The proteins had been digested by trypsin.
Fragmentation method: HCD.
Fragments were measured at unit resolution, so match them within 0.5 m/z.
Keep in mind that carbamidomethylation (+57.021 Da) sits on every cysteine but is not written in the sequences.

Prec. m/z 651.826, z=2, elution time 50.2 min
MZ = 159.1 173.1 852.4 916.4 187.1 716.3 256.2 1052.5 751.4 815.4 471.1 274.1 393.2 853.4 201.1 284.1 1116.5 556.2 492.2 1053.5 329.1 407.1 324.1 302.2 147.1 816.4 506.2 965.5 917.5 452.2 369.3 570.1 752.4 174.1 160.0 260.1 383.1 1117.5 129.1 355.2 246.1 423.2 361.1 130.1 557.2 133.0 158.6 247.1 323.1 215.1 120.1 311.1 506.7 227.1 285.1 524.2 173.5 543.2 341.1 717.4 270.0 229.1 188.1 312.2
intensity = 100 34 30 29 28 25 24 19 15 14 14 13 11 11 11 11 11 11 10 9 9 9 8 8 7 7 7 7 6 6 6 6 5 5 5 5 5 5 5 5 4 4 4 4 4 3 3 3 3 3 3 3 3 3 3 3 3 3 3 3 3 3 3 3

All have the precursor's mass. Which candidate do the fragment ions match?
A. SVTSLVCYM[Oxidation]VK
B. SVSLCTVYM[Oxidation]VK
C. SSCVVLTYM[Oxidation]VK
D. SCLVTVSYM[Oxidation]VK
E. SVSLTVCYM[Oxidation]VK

Answer: E
Totals of matched b and y ions: 8 for A, 8 for B, 5 for C, 5 for D and 10 for E.

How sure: 0.99
Marked peaks:
ion	m/z
y1-18	129.1
y1	147.1
a2	159.1
b2	187.1
y2-17	229.1
b3-18	256.2
b3	274.1
b4-18	369.3
y3	393.2
y4	556.2
y4+i	557.2
y5	716.3
y5+i	717.4
y6	815.4
y6+i	816.4
y7	916.4
y7+i	917.5
y9	1116.5
y9+i	1117.5